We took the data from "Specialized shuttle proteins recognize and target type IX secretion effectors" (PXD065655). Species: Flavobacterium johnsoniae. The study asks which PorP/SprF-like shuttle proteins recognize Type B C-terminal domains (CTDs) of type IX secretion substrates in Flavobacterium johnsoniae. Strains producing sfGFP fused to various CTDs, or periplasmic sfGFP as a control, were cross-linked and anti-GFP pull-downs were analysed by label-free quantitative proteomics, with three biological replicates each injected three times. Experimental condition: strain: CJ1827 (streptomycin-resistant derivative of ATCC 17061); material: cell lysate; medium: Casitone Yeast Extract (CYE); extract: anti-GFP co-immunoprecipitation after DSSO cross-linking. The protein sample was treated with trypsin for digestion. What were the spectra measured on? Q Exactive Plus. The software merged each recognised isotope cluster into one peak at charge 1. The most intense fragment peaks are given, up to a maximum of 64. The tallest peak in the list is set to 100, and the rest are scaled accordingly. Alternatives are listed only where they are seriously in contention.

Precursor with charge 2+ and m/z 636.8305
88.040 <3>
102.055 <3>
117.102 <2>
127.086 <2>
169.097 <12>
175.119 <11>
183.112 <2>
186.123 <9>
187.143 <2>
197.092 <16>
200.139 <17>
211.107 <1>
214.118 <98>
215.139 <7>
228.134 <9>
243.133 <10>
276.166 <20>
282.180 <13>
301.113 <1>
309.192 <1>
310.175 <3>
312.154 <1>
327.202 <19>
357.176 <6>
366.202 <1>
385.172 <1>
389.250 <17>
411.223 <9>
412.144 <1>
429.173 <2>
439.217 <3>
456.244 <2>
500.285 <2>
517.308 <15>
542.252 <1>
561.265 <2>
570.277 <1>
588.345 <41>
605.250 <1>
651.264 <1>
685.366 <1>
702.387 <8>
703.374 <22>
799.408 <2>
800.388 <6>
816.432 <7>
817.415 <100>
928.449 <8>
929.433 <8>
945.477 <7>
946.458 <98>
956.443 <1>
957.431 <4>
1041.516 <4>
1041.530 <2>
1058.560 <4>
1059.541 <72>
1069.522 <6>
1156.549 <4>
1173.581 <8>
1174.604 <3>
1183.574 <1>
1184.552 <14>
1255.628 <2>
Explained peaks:
- immonium E, 102.055
- y1+, 175.119
- a2+, 186.123
- internal IT-CO, 187.143
- b2-NH3+, 197.092
- internal NL-CO, 200.139
- b2+, 214.118
- internal IT, 215.139
- internal NL, 228.134
- internal LE, 243.133
- y2+, 276.166
- internal NN(deam)A, 301.113
- b3-H2O+, 309.192
- b3-NH3+, 310.175
- b3+, 327.202
- internal NLE, 357.176
- y3+, 389.250
- internal NN(deam)AQ, 429.173
- b4-NH3+, 439.217
- b4+, 456.244
- y4-NH3+, 500.285
- y4+, 517.308
- y5+, 588.345
- y6-H2O+, 685.366
- y6+, 703.374
- y7-H2O+, 799.408
- y7-NH3+, 800.388
- y7+, 817.415
- y8-H2O+, 928.449
- y8-NH3+, 929.433
- y8+, 946.458
- y9-H2O+, 1041.530
- y9+, 1059.541
- y10-NH3+, 1156.549
- y10+, 1173.581
Interpretation: VNLENN(deam)AQITR (0.85); else VNLEN(deam)NAQITR (0.10)
Monoisotopic mass: 1271.6470 Da
Mass error: -0.4 ppm
Share of listed intensity explained: 85%
Bonds covered: 10 of 10
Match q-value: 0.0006
From protein: RemA (remA, A5FLS4)
Position in protein: 1421-1431
Species: Flavobacterium johnsoniae
Neutral mass: 1271.646 Da